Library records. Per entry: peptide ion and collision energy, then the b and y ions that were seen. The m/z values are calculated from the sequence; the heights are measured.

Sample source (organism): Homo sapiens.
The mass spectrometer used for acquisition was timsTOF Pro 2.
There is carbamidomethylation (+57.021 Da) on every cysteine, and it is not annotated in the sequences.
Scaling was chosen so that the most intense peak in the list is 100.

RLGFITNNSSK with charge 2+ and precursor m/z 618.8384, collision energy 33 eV
234.145	58	y(2)
321.177	57	y(3)
327.214	57	b(3)
435.220	100	y(4)
474.282	59	b(4)
549.263	38	y(5)
587.366	48	b(5)
650.310	41	y(6)
688.414	37	b(6)
763.394	63	y(7)
802.457	63	b(7)
910.463	70	y(8)
916.500	41	b(8)
967.484	47	y(9)
1003.532	48	b(9)
1080.568	31	y(10)
1090.564	62	b(10)

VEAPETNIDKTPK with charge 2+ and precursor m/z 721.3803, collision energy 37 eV
244.166	100	y(2)
300.155	45	b(3)
345.213	70	y(3)
473.308	24	y(4)
588.335	57	y(5)
701.419	48	y(6)
854.425	58	b(8)
916.510	53	y(8)
1045.552	42	y(9)
1142.605	31	y(10)
1198.595	41	b(11)
1213.642	73	y(11)

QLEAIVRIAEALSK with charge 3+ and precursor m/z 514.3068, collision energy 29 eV
242.150	70	b(2)
444.269	33	y(8)++
493.803	59	y(9)++
550.345	27	y(10)++
585.864	95	y(11)++
618.346	17	y(6)
650.385	94	y(12)++
654.388	60	b(12)++
697.904	79	b(13)++
706.927	100	y(13)++
731.430	43	y(7)
887.531	42	y(8)
1099.683	28	y(10)

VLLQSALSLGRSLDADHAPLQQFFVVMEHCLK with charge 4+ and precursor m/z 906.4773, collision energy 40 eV
213.160	84	b(2)
326.244	81	b(3)
420.228	40	y(3)
454.302	57	b(4)
508.257	55	y(8)++
557.286	92	y(4)
655.325	86	y(10)++
686.329	75	y(5)
719.354	47	y(11)++
817.370	54	y(6)
888.984	92	b(17)++
916.438	84	y(7)
923.971	100	y(15)++
924.502	87	b(18)++
973.029	90	b(19)++
1015.506	92	y(8)
1029.571	67	b(20)++
1093.600	77	b(21)++
1157.629	81	b(22)++
1162.575	53	y(9)
1243.104	68	y(21)++
1304.698	99	b(24)++

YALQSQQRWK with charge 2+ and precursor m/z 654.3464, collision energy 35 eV
235.108	55	b(2)
476.250	65	b(4)
489.293	89	y(3)
617.352	95	y(4)
691.341	64	b(6)
745.410	70	y(5)
832.442	36	y(6)
960.501	100	y(7)
1073.585	38	y(8)
1161.580	62	b(9)

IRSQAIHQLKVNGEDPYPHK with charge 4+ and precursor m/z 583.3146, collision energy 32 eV
284.172	50	y(2)
321.174	55	y(5)++
357.224	61	b(3)
381.224	41	y(3)
403.735	93	b(7)++
467.764	100	b(8)++
524.307	60	b(9)++
544.288	25	y(4)
556.320	85	b(5)
637.888	46	b(11)++
641.341	83	y(5)
642.323	39	y(11)++
669.404	23	b(6)
756.367	71	y(6)
806.463	22	b(7)
831.423	40	y(14)++
845.455	22	b(15)++
923.484	17	y(16)++
942.432	24	y(8)
1047.606	5	b(9)

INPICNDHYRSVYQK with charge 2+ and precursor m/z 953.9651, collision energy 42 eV
438.235	53	y(3)
438.271	100	b(4)
624.335	59	y(5)
827.372	35	b(7)
943.500	42	y(7)
964.431	53	b(8)
1080.558	44	y(8)
1469.659	17	y(11)
1469.695	72	b(12)
1582.743	29	y(12)